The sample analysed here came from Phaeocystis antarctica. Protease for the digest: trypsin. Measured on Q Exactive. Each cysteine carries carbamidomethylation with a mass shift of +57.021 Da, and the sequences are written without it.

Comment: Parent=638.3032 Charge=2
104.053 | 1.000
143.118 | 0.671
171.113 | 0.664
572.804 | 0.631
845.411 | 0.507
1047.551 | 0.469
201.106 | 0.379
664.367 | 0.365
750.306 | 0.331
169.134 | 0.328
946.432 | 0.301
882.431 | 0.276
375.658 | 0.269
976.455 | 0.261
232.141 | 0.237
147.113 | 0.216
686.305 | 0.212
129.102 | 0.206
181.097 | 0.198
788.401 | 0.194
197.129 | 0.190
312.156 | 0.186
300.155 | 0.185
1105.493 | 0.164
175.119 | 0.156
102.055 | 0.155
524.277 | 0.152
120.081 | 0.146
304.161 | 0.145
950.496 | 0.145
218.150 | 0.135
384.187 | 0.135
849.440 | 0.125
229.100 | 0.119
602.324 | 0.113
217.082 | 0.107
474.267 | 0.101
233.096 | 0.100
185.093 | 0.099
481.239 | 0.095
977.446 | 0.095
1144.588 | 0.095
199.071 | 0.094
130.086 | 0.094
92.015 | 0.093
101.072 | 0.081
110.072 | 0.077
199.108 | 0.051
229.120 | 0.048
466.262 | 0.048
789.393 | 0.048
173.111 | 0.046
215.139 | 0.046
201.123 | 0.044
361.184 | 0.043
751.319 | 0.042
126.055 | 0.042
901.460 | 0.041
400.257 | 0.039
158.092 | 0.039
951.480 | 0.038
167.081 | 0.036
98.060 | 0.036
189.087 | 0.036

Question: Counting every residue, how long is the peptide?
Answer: Residues: 12.

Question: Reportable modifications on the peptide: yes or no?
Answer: None to report.

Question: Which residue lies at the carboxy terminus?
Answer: Arginine, written R.

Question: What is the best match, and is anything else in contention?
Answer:
* AVEMGGEQLEGR (confidence 0.99)

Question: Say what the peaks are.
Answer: 175.119 y1, 232.141 y2, 361.184 y3, 474.267 y4, 602.324 y5, 845.411 y8, 976.455 y9, 1105.493 y10, 171.113 b2, 300.155 b3, 158.092 y1-NH3, 143.118 a2, 101.072 imm Q, 102.055 imm E, 104.053 imm M